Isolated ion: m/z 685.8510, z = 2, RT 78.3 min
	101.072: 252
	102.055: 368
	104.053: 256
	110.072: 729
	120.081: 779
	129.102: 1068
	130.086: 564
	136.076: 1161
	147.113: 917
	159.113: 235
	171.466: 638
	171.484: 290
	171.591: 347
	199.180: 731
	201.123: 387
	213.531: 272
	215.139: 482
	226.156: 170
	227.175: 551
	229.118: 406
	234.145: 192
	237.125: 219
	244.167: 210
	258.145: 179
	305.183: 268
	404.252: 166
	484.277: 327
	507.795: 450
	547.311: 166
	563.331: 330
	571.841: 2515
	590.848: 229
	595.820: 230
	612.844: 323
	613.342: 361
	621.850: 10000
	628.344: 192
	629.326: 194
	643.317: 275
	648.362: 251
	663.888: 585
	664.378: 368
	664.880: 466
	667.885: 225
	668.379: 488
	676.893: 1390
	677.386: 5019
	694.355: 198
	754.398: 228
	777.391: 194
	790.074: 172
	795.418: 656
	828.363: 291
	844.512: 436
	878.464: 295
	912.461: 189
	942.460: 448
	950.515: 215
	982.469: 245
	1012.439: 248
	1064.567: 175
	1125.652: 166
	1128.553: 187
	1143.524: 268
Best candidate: ELSVM(ox)FIETSAK (prob. 90%)
Explained intensity: 17%
Cleavages seen: 6 of 11
Protein: Ras-related protein Rab-6B (Rab6b, P61294)
Neutral mass: 1369.687 Da
Residues the ladder does not order: E1-L2, S3-V4, I7-T9, S10-A11
Explained peaks: 129.102 = y1-H2O; 147.113 = y1; 120.081 = imm F; 795.418 = y7; 130.086 = y1-NH3; 215.139 = a2; 942.460 = y8; 201.123 = y2-NH3; 102.055 = a1; 878.464 = y8-CH4SO; 305.183 = y3; 104.053 = imm M; 648.362 = y6; 1128.553 = y10; 1064.567 = y10-CH4SO

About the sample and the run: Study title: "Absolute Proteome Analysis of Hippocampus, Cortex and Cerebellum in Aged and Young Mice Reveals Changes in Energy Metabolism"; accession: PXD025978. The biological source of the sample is Mus musculus. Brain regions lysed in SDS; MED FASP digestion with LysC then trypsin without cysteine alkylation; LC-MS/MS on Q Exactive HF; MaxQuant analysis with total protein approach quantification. Sample details: strain: C57BL/10J; extract: SDS lysate, MED FASP LysC and trypsin digest. Digested with trypsin. The instrument in this experiment was Q Exactive HF; ions were fragmented by HCD.